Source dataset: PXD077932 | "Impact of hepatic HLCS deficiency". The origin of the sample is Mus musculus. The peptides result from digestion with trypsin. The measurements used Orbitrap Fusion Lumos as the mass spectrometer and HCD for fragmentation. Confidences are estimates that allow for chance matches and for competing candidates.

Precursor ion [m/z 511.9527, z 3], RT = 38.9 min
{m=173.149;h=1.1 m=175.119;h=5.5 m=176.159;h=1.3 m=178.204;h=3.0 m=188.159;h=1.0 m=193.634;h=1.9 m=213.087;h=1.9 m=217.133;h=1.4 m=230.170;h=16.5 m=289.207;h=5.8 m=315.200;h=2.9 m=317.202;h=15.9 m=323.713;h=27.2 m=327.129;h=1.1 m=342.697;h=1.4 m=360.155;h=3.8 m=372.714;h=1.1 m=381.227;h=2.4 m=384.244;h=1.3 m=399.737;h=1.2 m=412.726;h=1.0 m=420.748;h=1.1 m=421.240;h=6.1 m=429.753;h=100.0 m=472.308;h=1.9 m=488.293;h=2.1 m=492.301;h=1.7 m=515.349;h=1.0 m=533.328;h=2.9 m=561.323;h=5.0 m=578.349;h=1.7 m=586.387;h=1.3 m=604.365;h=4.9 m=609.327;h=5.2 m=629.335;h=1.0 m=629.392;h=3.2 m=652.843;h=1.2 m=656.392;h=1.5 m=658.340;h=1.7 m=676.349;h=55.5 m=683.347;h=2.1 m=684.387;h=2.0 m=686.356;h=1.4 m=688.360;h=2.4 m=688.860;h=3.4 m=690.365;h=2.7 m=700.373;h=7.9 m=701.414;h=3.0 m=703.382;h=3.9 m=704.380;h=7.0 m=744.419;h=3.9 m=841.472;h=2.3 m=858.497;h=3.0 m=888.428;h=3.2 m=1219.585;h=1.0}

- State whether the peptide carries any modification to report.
  Yep: a TMT 6/10/11-plex tag on the N-terminus and a TMT 6/10/11-plex tag on K8.

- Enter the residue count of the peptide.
  9 residues.

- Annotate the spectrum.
  175.119 -> y1; 323.713 -> y3++; 381.227 -> y4++; 858.497 -> y5; 429.753 -> y5++; 609.327 -> y8++; 317.202 -> b1; 561.323 -> b3; 676.349 -> b4; 888.428 -> b6; 515.349 -> y2-NH3; 629.392 -> y3-NH3; 315.200 -> y3-NH3++; 744.419 -> y4-NH3; 372.714 -> y4-NH3++; 841.472 -> y5-NH3; 420.748 -> y5-H2O++; 421.240 -> y5-NH3++; 658.340 -> b4-H2O; 289.207 -> a1; 533.328 -> a3; 213.087 -> int. DP; 327.129 -> int. PDN; 360.155 -> int. PFD; 472.308 -> int. NK[+229.1629]; 684.387 -> int. PDNK[+229.1629]; 230.170 -> tag ion

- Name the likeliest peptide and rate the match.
  - [+229.1629]-SPFDPDNK[+229.1629]R, probability 99%